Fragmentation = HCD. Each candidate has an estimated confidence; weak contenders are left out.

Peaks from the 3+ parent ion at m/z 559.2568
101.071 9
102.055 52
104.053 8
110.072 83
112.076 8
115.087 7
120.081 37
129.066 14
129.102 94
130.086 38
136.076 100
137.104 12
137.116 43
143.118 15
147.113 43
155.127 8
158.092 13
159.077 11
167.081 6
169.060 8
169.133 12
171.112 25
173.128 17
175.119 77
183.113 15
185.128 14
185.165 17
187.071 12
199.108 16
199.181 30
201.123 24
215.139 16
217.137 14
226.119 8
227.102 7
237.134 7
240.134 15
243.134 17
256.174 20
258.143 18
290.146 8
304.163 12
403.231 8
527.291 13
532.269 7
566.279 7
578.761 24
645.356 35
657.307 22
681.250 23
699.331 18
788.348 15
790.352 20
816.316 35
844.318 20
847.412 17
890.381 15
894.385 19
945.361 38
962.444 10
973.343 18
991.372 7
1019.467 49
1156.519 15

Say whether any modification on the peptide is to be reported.
Yes. Modification(s): deamidation on Q12.

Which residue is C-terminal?
That is arginine (R).

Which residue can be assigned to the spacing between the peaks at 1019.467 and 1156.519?
The gap comes to 137.052. The residue that fits is histidine (H), residue mass 137.059.

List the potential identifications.
PTGTYHGDSDLQ(deam)LDR 99%

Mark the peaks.
imm. H 110.072
imm. Y 136.076
y1-NH3 158.092
a2 171.112
y1 175.119
b2 199.108
y2 290.146
y3 403.231
y4 532.269
y10^2 578.761
y5 645.356
b6 657.307
y7 847.412
y8 962.444
y9 1019.467
y10 1156.519

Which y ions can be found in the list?
y1, y2, y3, y4, y5, y7, y8, y9 and y10.